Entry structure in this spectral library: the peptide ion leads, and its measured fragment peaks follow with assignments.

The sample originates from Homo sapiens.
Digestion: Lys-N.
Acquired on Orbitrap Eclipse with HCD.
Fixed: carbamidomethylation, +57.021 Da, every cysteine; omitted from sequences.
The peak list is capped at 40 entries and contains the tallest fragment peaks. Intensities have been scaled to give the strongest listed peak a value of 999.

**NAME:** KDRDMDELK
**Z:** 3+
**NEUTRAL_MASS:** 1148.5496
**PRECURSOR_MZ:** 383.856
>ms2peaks
mass=120.080;height=111
mass=123.772;height=81
mass=129.102;height=999 "y1-H2O"
mass=130.049;height=85
mass=130.086;height=590 "y1-NH3"
mass=136.075;height=122
mass=147.112;height=585 "y1"
mass=167.534;height=96
mass=216.535;height=73
mass=229.030;height=280
mass=245.078;height=96 "int. DE"
mass=249.619;height=360 "b4-NH3^2"
mass=260.197;height=325 "y2"
mass=301.279;height=75
mass=323.652;height=90 "b5^2"
mass=371.231;height=105 "y3-H2O"
mass=372.652;height=391 "b6-NH3^2"
mass=378.182;height=469 "precursor-NH3^3"
mass=381.164;height=124 "b6^2"
mass=423.178;height=122
mass=423.677;height=145
mass=437.172;height=227 "b7-NH3^2"
mass=453.724;height=129 "y7^2"
mass=479.241;height=106
mass=511.233;height=876 "y8^2"
mass=633.222;height=379
mass=634.237;height=135
mass=744.297;height=324 "b6-NH3"
mass=761.324;height=106 "b6"
mass=762.271;height=601
mass=873.337;height=418 "b7-NH3"
mass=875.355;height=198
mass=890.372;height=181 "b7"
mass=1026.524;height=81
$$$$
Probability correct: 0.99